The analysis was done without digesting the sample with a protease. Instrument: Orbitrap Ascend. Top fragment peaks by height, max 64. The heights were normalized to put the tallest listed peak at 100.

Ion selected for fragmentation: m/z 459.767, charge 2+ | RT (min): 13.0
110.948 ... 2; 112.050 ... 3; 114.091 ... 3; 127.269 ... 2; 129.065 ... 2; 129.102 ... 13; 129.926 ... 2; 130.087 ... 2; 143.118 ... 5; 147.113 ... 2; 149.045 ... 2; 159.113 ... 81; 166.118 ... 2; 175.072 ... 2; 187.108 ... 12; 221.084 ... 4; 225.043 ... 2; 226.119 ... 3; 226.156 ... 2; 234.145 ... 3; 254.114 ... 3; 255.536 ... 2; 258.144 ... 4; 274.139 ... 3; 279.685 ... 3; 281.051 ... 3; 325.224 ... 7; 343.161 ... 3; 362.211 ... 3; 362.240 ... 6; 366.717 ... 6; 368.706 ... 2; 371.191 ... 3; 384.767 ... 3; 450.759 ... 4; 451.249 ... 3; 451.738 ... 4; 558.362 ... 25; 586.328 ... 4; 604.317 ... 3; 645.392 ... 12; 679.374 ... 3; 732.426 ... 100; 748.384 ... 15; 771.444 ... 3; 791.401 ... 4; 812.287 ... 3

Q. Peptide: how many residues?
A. Its length is 9 residues.

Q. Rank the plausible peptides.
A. SVSSPVKSK (very high, 99%)

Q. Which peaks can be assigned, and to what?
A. y1-H2O 129.102, y1-NH3 130.087, y1 147.113, a2 159.113, internal SS 175.072, b2 187.108, y2 234.145, b3 274.139, y5++ 279.685, internal PVK 325.224, b4-H2O 343.161, y3 362.240, y7++ 366.717, internal VSSP 371.191, p-H2O++ 450.759, p-NH3++ 451.249, y5 558.362, y6 645.392, y7 732.426

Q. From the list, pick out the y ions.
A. y1, y2, y3, y5, y6 and y7.

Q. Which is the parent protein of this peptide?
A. MAX gene-associated protein (MGA, Q8IWI9), residues 53 to 61.

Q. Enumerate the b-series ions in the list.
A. b2 and b3.

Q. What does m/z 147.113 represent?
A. m/z 147.113, ion y1, the last residue (K), charge 1+.